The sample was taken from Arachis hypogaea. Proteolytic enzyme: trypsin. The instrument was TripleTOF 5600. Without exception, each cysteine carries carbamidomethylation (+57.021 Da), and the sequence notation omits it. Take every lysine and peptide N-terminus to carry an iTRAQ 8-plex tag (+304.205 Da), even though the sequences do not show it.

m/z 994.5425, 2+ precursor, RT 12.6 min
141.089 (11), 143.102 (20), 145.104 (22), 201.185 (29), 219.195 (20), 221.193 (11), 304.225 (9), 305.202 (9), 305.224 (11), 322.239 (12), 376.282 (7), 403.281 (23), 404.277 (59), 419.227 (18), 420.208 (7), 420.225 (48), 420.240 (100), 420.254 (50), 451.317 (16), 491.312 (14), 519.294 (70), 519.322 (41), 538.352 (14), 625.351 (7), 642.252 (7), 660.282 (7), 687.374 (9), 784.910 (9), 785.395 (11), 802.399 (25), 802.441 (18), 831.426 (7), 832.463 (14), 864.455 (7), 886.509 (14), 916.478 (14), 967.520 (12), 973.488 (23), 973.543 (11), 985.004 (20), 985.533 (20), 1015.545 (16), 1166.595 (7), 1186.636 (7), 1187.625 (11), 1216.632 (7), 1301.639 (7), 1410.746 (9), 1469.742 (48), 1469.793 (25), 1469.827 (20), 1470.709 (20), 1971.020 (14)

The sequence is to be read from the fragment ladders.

The 2+ precursor ion, m/z 994.5425, has neutral mass 1987.070 Da.

The y series goes from the C-terminus, and its starting value is water plus a proton (19.018):
y1 451.317: +432.299 = K(+304.21)
y2 538.352: +87.035 = S
y? 886.509: +348.157 = residues not identified by this step
y? 973.543: +87.034 = S
y? 1186.636: +213.093 = maybe N + V; order not shown
y? 1469.742: +283.106 = residues not identified by this step
The gap from the last y ion to the whole peptide (MH+) is 518.34, which corresponds to maybe L/I + T, after taking off the terminal +304.21; order not shown

With a proton (1.007) as the starting point, the b ladder from the N-terminus reads:
b1 420.240: +419.233 = D with the terminal +304.21
b? 916.478: +496.238 = residues not identified by this step
b? 1015.545: +99.067 = V
b? 1216.632: +201.087 = maybe N + S; order not shown

The complement of y 1469.742 lies 99.10 from b 420.240: V
The complement of y 1186.636 lies 114.03 from b 916.478: N
The complement of y 886.509 lies 114.06 from b 1216.632: perhaps N, or G + G
The complement of y 538.352 lies 234.10 from b 1216.632: maybe A + Y, or F + S, or H + P; order not shown

Sequence with mass gaps: DV<283.106>NVS<114.06><234.10>SK.

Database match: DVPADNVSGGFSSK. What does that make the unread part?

PAD accounts for the 283.106 gap (calc. 283.117).
GG accounts for the 114.06 gap (calc. 114.043).
FS accounts for the 234.10 gap (calc. 234.100).
Whole peptide: calculated 1987.047 Da, measured 1987.070.

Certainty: very high, 99%
Assigned peaks: 420.240 (b1), 451.317 (y1), 491.312 (a2), 538.352 (y2), 784.910 (y13^2), 886.509 (y6), 916.478 (b6), 973.543 (y7), 985.533 (precursor-H2O^2), 1015.545 (b7), 1186.636 (y9), 1216.632 (b10), 1301.639 (y10), 1469.742 (y12)